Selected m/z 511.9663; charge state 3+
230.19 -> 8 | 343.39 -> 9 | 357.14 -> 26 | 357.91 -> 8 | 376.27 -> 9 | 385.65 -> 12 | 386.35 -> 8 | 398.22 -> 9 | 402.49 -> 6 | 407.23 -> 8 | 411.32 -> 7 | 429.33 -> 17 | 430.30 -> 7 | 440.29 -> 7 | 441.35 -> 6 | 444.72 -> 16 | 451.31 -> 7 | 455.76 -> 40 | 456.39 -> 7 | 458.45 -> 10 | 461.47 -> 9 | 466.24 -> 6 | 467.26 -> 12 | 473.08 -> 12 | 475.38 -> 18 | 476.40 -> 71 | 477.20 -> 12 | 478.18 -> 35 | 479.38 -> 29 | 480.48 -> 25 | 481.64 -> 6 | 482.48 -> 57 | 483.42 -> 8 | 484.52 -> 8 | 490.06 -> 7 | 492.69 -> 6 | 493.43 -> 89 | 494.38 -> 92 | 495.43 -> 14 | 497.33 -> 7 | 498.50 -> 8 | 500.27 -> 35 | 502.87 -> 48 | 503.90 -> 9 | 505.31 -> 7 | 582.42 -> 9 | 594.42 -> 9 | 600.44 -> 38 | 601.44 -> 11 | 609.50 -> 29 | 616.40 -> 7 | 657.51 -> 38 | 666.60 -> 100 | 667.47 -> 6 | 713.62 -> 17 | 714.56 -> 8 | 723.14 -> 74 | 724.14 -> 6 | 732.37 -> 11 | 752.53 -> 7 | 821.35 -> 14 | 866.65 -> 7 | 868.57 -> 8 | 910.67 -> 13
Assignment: [TMT6plex]-IGSLLGSFNVNIA, high, 85%; else another sequence or form, very low, 15%
PTMs: a TMT 6/10/11-plex tag on the N-terminus
Chemical formula: C67[13C]4H117N16[15N]O20
Precursor mass error: +0.3 ppm
Bonds covered: 9 of 12
Organism: Synechococcus elongatus
Termini: one end was not made by the enzyme
Peak identities: y8 (821.35) | b1 (343.39) | b4 (600.44) | b5 (713.62) | b6++ (385.65) | b7++ (429.33) | b8++ (502.87) | b10++ (609.50) | b11++ (666.60) | b12++ (723.14) | y4-H2O (398.22) | b4-H2O (582.42) | b6-H2O (752.53) | b11-H2O++ (657.51) | b4 isotope (601.44) | b5 isotope (714.56)

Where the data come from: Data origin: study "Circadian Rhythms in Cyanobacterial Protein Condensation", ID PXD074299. Species of origin: Synechococcus elongatus PCC 7942 = FACHB-805. Experimental condition: strain: PCC 7942; time: dusk; extract: insoluble pellet fraction. The proteins were cleaved with trypsin. Measured on Orbitrap Fusion Lumos (CID). Fragments were measured at unit resolution, so match them within 0.5 m/z.